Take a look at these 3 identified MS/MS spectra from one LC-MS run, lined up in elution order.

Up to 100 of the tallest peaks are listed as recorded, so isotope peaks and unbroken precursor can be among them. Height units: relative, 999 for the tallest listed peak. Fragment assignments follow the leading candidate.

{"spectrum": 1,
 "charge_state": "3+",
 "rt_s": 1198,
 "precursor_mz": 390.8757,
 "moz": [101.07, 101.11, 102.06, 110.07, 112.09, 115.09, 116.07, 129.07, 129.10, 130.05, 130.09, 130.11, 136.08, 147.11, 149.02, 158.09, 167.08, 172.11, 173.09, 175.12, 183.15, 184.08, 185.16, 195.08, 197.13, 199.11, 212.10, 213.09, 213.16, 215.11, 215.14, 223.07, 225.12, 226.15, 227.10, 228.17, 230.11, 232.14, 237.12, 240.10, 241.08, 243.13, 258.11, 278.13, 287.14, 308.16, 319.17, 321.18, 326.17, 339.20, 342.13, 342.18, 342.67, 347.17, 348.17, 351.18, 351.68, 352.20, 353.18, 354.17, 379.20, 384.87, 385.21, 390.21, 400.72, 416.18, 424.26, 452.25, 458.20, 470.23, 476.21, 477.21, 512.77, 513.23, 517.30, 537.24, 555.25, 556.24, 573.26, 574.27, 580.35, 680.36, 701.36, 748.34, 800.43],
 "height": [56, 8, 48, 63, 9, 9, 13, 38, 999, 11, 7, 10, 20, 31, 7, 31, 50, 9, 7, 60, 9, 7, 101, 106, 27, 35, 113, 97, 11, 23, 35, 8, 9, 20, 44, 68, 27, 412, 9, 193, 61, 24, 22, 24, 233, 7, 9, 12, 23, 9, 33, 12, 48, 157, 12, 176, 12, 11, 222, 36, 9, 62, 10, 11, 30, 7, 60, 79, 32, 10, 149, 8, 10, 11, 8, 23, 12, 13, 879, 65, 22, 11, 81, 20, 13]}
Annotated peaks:
ion	m/z
a1	101.07
imm(K)	101.11
imm(E)	102.06
imm(R-NH3)	112.09
y1-NH3	158.09
y1	175.12
LV-CO internal	185.16
PE-CO internal	199.11
LV internal	213.16
y2-NH3	215.11
EL-CO internal	215.14
EL-H2O internal	225.12
KP internal	226.15
PE internal	227.10
VK internal	228.17
a2	230.11
y2	232.14
b2-H2O	240.10
b2-NH3	241.08
EL internal	243.13
b2	258.11
y5-H2O 2+	278.13
y5 2+	287.14
b6-H2O 2+	339.20
PED internal	342.13
y6-H2O 2+	342.18
y6-NH3 2+	342.67
y3	347.17
y3 iso1	348.17
y6 2+	351.18
y6 2+ iso1	351.68
b3-H2O	353.18
b3-NH3	354.17
parent-H2O 3+	384.87
parent-H2O 3+ iso1	385.21
y7 2+	400.72
b4-H2O	452.25
y4-H2O	458.20
KPED internal	470.23
y4	476.21
y4 iso1	477.21
y9-H2O 2+	512.77
y5-H2O	555.25
y5-NH3	556.24
y5	573.26
y5 iso1	574.27
b5-H2O	580.35
y6	701.36
y7	800.43
Match: QELVKPEDGR
Probability: 99%
Calculated mass: 1169.6041 Da | Observed mass: 1169.605 Da

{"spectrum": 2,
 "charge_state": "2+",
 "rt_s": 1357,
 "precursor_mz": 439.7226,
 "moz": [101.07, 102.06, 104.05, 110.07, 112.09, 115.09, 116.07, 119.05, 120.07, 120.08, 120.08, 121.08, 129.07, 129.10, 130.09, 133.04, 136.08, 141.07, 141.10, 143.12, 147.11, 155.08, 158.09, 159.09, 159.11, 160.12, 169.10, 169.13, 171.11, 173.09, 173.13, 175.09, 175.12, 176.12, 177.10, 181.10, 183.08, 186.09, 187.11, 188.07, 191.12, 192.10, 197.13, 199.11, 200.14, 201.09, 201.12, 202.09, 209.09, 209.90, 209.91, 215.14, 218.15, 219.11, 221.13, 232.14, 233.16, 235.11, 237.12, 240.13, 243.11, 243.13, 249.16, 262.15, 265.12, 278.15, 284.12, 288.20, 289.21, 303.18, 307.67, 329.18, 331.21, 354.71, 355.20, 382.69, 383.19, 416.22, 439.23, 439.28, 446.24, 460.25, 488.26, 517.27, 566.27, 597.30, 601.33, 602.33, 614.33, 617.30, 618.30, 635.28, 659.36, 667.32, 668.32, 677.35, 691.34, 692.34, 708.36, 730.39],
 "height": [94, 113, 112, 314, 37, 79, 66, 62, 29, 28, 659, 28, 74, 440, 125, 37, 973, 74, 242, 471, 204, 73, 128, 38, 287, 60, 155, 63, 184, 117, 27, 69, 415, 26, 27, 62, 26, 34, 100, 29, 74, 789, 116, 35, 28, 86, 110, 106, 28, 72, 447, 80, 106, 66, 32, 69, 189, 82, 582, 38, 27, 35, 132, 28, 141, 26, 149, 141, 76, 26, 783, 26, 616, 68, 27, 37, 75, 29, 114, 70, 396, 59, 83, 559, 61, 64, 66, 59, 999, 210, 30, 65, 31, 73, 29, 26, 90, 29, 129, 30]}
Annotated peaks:
ion	m/z
imm(R-NH3)	112.09
imm(Y)	136.08
y1-NH3	158.09
y1	175.12
y1 iso1	176.12
y2	232.14
a2	237.12
b2	265.12
PAD internal	284.12
y6 2+	307.67
y3	331.21
PADV internal	383.19
y4	446.24
y5	517.27
y6-NH3	597.30
y6	614.33
Match: YTPADVGR
Probability: 99%
Calculated mass: 877.4294 Da | Observed mass: 877.431 Da

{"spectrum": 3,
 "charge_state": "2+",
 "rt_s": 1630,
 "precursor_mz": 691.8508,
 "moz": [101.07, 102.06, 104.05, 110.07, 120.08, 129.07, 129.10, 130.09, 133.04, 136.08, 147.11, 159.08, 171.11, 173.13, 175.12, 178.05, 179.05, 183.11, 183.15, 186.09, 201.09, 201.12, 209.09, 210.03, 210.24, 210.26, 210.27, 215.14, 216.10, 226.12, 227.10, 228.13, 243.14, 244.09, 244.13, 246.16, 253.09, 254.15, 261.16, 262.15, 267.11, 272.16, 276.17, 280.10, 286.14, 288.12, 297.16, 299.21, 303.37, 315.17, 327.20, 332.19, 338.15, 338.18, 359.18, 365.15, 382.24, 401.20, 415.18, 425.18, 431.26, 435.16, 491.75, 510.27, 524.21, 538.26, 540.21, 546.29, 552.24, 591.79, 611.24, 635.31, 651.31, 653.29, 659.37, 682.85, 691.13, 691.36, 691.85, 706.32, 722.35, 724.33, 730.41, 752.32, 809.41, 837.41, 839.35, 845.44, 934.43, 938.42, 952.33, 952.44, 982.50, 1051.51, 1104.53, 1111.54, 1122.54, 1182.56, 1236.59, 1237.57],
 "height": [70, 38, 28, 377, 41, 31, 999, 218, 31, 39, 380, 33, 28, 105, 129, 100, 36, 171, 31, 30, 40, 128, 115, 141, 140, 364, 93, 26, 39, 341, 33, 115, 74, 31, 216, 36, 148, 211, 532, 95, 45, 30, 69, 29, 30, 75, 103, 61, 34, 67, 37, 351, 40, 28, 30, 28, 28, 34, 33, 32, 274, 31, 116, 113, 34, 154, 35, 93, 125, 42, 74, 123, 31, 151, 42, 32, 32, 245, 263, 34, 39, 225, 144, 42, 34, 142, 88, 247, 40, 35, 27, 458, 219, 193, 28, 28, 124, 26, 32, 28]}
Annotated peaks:
ion	m/z
imm(E)	102.06
imm(H)	110.07
y1-H2O	129.10
y1-NH3	130.09
y1	147.11
SA internal	159.08
VA internal	171.11
a2	173.13
b2-H2O	183.11
AN internal	186.09
AE internal	201.09
b2	201.12
y2-H2O	243.14
y2-NH3	244.13
HD internal	253.09
b3-H2O	254.15
y2	261.16
EH internal	267.11
b3	272.16
DVA internal	286.14
SAE internal	288.12
y3-NH3	315.17
y3	332.19
AEH internal	338.15
b4	401.20
DALD internal	415.18
SAEH internal	425.18
y4	431.26
y9 2+	491.75
a5	510.27
b5	538.26
y5	546.29
y11 2+	591.79
y12 2+	635.31
b6	653.29
y6	659.37
parent-H2O 2+	682.85
parent 2+	691.85
b7-H2O	706.32
b7	724.33
y7	730.41
a8	809.41
b8	837.41
y8	845.44
b9-H2O	934.43
b9	952.44
y9	982.50
b10	1051.51
b11-H2O	1104.53
y10	1111.54
b11	1122.54
y11	1182.56
b12	1236.59
Match: LSAEHDALDVANK
Probability: 99%
Calculated mass: 1381.6838 Da | Observed mass: 1381.687 Da

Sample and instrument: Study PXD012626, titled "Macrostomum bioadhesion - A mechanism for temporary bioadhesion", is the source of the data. Sample from Macrostomum lignano. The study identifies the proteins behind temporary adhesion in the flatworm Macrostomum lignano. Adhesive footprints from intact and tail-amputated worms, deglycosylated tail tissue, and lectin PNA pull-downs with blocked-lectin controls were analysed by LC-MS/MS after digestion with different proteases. Sample details: strain: DV1; material: tail tissue; extract: deglycosylated. enzyme=trypsin. The mass spectrometer used was Q Exactive, with HCD as the fragmentation method.